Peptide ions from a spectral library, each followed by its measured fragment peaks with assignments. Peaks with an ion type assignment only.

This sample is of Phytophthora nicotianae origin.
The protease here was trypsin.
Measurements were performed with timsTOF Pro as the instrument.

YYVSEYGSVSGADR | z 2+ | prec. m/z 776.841
299.144/10% = a2
327.135/12% = b2
426.207/3% = b3
505.241/6% = y5
513.234/8% = b4
555.249/2% = y11-H2O++
624.259/10% = b5-H2O
642.277/6% = b5
691.342/19% = y7
748.360/39% = y8
787.337/3% = b6-H2O
805.343/6% = b6
911.424/39% = y9
1030.460/3% = b9-H2O
1040.470/9% = y10
1109.497/5% = y11-H2O
1127.501/42% = y11
1226.565/22% = y12
1552.689/100% = precursor
Est. probability: 0.90